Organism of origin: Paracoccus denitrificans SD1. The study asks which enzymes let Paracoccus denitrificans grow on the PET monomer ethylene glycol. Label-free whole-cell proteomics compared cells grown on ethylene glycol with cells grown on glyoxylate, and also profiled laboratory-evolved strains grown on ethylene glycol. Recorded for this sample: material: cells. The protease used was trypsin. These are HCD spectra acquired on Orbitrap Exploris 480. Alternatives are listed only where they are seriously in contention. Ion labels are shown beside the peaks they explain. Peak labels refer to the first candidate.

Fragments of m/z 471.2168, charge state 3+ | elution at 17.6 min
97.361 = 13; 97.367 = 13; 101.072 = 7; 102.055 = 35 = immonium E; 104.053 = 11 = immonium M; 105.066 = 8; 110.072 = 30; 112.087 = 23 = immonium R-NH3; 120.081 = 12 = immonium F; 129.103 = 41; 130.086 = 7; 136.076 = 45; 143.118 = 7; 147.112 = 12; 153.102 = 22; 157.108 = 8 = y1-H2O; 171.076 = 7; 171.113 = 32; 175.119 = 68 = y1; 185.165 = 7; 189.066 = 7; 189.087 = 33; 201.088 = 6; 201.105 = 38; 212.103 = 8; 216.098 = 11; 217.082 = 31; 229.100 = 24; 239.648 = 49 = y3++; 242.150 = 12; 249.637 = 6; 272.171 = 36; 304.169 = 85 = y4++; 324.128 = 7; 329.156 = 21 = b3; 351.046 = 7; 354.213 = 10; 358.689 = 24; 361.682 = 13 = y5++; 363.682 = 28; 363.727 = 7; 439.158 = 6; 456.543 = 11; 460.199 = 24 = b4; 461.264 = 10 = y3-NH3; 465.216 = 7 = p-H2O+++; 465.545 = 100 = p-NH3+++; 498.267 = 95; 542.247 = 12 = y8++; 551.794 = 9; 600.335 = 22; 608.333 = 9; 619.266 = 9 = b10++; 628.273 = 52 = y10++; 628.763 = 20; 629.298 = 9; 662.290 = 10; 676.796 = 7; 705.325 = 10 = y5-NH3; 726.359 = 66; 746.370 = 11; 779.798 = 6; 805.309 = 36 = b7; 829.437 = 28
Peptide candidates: {"RGDMTEDEFRR": "99%"}
Chemical formula: C56H90N20O21S
Calculated mass: 1410.6310 Da
Share of listed intensity explained: 41%
Bonds covered: 7 of 10
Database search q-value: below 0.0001
Protein: Replicative DNA helicase (Pden_4469, A1BAI9)
Residues: 296-306
Residues the ladder does not order: G2-D3, T5-E6, F9-R10